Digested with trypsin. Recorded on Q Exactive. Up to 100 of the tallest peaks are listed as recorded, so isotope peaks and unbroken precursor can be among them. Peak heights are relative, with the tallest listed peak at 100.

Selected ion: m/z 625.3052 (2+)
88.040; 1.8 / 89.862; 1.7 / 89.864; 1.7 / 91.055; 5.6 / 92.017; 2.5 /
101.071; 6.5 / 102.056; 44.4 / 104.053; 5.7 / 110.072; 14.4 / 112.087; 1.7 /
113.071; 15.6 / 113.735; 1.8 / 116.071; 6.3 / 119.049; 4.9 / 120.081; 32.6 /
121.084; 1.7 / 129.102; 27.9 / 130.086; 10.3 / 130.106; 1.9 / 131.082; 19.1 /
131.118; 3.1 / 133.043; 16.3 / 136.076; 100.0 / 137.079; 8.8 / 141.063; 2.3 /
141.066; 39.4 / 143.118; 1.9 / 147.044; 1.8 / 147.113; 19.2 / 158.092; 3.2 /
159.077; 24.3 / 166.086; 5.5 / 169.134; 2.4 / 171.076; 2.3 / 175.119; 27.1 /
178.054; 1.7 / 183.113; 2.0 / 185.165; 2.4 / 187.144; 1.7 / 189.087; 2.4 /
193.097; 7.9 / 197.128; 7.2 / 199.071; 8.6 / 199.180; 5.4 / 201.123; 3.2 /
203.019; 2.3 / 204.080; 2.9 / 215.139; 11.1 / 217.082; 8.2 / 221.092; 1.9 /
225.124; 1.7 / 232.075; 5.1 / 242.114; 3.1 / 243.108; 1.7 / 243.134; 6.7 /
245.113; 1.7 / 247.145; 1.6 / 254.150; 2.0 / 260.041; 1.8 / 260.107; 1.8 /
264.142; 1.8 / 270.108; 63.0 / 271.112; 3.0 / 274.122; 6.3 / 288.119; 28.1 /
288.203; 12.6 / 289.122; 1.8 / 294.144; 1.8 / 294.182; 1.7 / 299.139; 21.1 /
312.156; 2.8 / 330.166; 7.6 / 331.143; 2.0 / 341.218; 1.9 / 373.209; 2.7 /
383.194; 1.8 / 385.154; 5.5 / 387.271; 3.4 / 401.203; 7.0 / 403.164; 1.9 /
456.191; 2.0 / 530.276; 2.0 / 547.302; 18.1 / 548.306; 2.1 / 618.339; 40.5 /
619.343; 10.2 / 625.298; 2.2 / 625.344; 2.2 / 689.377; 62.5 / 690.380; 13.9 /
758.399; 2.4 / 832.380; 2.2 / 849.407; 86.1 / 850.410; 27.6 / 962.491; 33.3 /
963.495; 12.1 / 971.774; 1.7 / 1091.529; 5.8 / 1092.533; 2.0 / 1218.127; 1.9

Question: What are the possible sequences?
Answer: ASELC[+57.0215]AAC[+57.0215]VLR [confident]

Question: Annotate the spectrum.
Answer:
175.119	y1
288.203	y2
387.271	y3
547.302	y4
618.339	y5
689.377	y6
849.407	y7
962.491	y8
1091.529	y9
159.077	b2
288.119	b3
401.203	b4
158.092	y1-NH3
530.276	y4-NH3
832.380	y7-NH3
141.066	b2-H2O
270.108	b3-H2O
383.194	b4-H2O
131.082	a2
373.209	a4
189.087	internal SE-CO
199.071	internal SE-H2O
204.080	internal C[+57.0215]A-CO
215.139	internal EL-CO
217.082	internal SE
225.124	internal EL-H2O
232.075	internal C[+57.0215]A
243.134	internal EL
260.107	internal C[+57.0215]V
274.122	internal LC[+57.0215]
312.156	internal SEL-H2O
330.166	internal SEL
331.143	internal AC[+57.0215]V
385.154	internal ELC[+57.0215]-H2O
403.164	internal ELC[+57.0215]
102.056	imm. E
112.087	imm. R-NH3
133.043	imm. C(cam)
271.112	b3-H2O isotope
289.122	b3 isotope
548.306	y4 isotope
619.343	y5 isotope
690.380	y6 isotope
850.410	y7 isotope
963.495	y8 isotope
1092.533	y9 isotope

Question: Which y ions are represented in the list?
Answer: y1, y2, y3, y4, y5, y6, y7, y8 and y9.

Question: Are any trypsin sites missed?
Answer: No missed cleavages.

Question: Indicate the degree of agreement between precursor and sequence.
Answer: The calculated m/z is 625.3050, so the error is +0.3 ppm.